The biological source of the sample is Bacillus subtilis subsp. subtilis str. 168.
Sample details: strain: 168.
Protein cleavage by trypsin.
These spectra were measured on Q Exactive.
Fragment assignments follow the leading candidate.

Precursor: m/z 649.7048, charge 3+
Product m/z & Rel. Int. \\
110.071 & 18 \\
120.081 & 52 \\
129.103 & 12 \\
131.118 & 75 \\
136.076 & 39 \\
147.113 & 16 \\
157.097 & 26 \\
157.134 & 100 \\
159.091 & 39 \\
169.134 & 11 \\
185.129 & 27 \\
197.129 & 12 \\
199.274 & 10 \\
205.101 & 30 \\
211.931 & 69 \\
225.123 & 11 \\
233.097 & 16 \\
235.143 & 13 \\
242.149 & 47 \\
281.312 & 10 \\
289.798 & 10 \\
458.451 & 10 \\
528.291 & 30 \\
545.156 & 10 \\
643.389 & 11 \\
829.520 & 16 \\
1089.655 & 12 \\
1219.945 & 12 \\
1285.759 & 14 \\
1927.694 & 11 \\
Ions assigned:
Imm-F	120.081
y1-H2O	129.103
y1	147.113
b2-NH3	225.123
b2	242.149
y11^2+	643.389
y7	829.520
y9	1089.655
Hits:
1. LQTMSTPVFLIVNKIDK: fairly confident
Formula: C89H151N21O25S | Precursor mass error: +0.8 ppm | Backbone bonds with an ion: 5 of 16 | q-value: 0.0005 | Protein match: GTPase Era (era, P42182) | Location: 112-128 | Observed mass: 1946.093 Da | Order not fixed by the main ion series: L1-Q2, T3-T6, P7-V8, F9-L10, I11-D16